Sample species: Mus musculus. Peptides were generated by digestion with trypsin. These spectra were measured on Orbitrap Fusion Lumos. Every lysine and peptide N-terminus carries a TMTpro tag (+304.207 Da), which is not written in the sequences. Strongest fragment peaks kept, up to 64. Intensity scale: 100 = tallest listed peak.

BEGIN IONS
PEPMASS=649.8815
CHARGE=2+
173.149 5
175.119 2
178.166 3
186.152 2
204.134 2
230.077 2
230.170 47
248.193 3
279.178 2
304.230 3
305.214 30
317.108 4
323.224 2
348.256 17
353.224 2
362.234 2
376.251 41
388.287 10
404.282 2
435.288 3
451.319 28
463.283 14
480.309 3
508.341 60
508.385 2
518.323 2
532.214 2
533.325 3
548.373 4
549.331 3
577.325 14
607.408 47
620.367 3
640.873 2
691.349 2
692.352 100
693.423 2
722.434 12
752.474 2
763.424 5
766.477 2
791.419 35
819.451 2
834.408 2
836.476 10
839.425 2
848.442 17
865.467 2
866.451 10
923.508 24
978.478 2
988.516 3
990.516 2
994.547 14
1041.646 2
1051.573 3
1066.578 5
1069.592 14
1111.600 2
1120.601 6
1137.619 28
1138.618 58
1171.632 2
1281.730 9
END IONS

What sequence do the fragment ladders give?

The neutral mass calculated from the precursor m/z 649.8815 and charge 2+ is 1297.748 Da.

y series read C-terminus first; origin at water plus a proton (19.018):
y1 451.319: +432.301 = K(+304.21)
y2 508.341: +57.022 = G
y3 607.408: +99.067 = V
y4 722.434: +115.026 = D
y5 836.476: +114.042 = N
y6 923.508: +87.032 = S
Remainder from the last y ion to MH+: 375.25 = A with the terminal +304.21

The b-ion series, read from the N-terminus, with a start of 1.007 (one proton):
b1 376.251: +375.244 = A with the terminal +304.21
b2 463.283: +87.032 = S
b3 577.325: +114.042 = N
b4 692.352: +115.027 = D
b5 791.419: +99.067 = V
b6 848.442: +57.023 = G
Interval from the last b ion to the full peptide (MH+ less H2O): 432.30 = K(+304.21)

The spectrum is assigned to ASNDVGK, calculated mass 1297.749 Da.

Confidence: 0.99
Marked peaks:
- ND internal, 230.077
- tag ion, 305.214
- SND internal, 317.108
- a1, 348.256
- b1, 376.251
- a2, 435.288
- y1, 451.319
- b2, 463.283
- y2, 508.341
- a3, 549.331
- b3, 577.325
- y3, 607.408
- prec-H2O++, 640.873
- b4, 692.352
- y4, 722.434
- a5, 763.424
- b5, 791.419
- y5-NH3, 819.451
- y5, 836.476
- b6, 848.442
- y6, 923.508